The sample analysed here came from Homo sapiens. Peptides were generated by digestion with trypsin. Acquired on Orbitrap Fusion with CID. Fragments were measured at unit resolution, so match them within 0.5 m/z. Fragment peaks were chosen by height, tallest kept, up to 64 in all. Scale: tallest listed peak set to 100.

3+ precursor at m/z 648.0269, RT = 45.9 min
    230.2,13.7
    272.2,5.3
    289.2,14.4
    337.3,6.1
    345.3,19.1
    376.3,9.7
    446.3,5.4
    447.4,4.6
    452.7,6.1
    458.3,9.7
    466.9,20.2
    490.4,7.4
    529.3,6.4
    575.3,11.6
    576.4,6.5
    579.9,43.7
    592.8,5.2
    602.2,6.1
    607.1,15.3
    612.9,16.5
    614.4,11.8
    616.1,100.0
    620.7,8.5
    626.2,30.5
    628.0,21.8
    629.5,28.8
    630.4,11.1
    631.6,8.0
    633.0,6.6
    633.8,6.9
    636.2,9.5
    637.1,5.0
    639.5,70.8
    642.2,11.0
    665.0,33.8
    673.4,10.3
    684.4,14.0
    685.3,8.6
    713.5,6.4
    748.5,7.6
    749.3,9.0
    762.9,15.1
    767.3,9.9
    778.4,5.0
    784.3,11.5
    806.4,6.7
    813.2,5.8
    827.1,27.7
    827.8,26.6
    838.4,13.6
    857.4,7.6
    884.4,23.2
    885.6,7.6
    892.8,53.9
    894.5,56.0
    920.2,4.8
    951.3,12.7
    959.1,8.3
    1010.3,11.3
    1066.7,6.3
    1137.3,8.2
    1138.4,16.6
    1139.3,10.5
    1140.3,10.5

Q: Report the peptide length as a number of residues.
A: 13 amino acid residues.

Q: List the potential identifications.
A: (tmt)-SEEK(tmt)PEVAPVENR
Certainty: 99%
Lower-ranked matches: none

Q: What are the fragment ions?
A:
289.2,y2
614.4,y5
784.3,y7
684.4,y10^2+
749.3,y11^2+
446.3,b2
575.3,b3
466.9,b4^2+
579.9,b6^2+
629.5,b7^2+
665.0,b8^2+
713.5,b9^2+
762.9,b10^2+
827.8,b11^2+
884.4,b12^2+
272.2,y2-NH3
642.2,parent-H2O^3+

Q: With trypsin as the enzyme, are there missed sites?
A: The peptide contains none.

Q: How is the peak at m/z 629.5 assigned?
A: The peak at m/z 629.5 is the ion b7^2+, which here means the first 7 residues (SEEKPEV), charge 2+.